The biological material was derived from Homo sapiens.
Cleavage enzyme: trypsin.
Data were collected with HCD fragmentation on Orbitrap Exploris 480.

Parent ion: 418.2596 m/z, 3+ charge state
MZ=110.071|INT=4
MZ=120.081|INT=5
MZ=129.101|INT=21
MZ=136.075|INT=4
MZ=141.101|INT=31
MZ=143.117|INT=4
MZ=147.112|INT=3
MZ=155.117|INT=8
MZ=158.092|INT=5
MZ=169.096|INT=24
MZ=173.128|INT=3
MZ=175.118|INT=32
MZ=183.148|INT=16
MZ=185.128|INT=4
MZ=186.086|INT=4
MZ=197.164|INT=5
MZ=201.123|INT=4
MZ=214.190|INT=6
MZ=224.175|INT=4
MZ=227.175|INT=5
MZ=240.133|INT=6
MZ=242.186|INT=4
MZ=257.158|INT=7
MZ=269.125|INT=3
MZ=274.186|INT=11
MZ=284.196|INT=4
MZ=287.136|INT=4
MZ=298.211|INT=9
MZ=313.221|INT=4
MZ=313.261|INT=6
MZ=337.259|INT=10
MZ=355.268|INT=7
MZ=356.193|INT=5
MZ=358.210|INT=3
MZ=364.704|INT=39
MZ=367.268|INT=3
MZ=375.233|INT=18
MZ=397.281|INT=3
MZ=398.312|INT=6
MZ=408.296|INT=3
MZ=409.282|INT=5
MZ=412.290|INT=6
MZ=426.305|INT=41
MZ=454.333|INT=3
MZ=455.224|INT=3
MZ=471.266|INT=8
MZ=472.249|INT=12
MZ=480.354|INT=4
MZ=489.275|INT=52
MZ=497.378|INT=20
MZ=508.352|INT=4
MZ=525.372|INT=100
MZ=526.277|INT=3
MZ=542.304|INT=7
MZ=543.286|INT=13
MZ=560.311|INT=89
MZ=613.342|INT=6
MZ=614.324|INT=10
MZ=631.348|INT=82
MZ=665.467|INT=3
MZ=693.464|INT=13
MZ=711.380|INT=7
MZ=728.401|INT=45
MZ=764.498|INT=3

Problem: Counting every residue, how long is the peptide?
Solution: 12 amino acid residues.

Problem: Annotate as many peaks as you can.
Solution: 175.118 = y(1) +R, 274.186 = y(2) +V, 375.233 = y(3) +T, 489.275 = y(4) +N, 560.311 = y(5) +A, 631.348 = y(6) +A, 728.401 = y(7) +P, 364.704 = y(7)^2, 242.186 = b(2) +KL, 355.268 = b(3) +L, 426.305 = b(4) +A, 525.372 = b(5) +V, 693.464 = b(7) +PA, 764.498 = b(8) +A, 158.092 = y(1)-17, 257.158 = y(2)-17, 358.210 = y(3)-17, 471.266 = y(4)-18, 472.249 = y(4)-17, 542.304 = y(5)-18, 543.286 = y(5)-17, 613.342 = y(6)-18, 614.324 = y(6)-17, 711.380 = y(7)-17, 356.193 = y(7)-17^2, 224.175 = b(2)-18, 337.259 = b(3)-18, 408.296 = b(4)-18, 409.282 = b(4)-17, 214.190 = a(2), 398.312 = a(4), 497.378 = a(5), 665.467 = a(7), 141.101 = int. PA-28, 169.096 = int. PA, 173.128 = int. TV-28, 185.128 = int. LA, 186.086 = int. AN, 201.123 = int. TV, 227.175 = int. LL, 240.133 = int. PAA, 269.125 = int. ANT-18, 284.196 = int. LAV, 287.136 = int. ANT, 298.211 = int. LLA, 397.281 = int. LLAV, 455.224 = int. PAANT

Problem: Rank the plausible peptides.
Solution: KLLAVPAANTVR 0.99

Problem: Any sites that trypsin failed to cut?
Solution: Cleavage was missed after K1, for a total of 1.

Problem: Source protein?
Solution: Fibroblast growth factor receptor 3 (FGFR3, P22607), residues 162 to 173.

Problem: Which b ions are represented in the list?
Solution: b2, b3, b4, b5, b7 and b8.

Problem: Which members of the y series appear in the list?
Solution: y1, y2, y3, y4, y5, y6 and y7.